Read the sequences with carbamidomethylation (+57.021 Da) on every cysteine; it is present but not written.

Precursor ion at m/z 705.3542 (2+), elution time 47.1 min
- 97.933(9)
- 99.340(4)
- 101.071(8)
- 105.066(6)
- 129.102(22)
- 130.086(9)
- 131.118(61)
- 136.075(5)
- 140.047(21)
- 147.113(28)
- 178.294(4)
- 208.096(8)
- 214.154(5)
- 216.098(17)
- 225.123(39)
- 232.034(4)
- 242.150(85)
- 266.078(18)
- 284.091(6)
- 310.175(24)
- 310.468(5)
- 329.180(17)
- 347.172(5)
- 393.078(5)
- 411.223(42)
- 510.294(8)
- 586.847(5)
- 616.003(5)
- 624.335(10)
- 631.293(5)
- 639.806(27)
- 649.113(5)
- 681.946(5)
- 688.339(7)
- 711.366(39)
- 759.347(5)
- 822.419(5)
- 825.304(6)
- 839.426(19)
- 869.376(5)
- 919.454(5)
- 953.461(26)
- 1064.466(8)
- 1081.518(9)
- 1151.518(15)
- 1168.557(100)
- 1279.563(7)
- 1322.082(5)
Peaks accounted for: 147.113 y1 +K; 310.175 y2 +Y; 411.223 y3 +T; 510.294 y4 +V; 624.335 y5 +N; 711.366 y6 +S; 839.426 y7 +Q; 953.461 y8 +N; 1081.518 y9 +Q; 1168.557 y10 +S; 242.150 b2 +IQ; 329.180 b3 +S; 129.102 y1-H2O; 130.086 y1-NH3; 1151.518 y10-NH3; 639.806 y11-H2O(2+); 225.123 b2-NH3; 214.154 a2; 216.098 int QS; 101.071 imm Q; 136.075 imm Y
Proposed peptide: IQSQNQSNVTYK
Confidence in the match: 99%
Other possibilities: -
Molecular formula: C59H96N18O22; Explained intensity: 70%; Neutral mass: 1408.694 Da

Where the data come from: Taxon: Nematostella vectensis. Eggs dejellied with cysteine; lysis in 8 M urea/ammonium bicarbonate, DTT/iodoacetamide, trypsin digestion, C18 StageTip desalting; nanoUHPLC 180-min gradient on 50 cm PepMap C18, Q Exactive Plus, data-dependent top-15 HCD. The digest was prepared with trypsin. Fragmentation by HCD.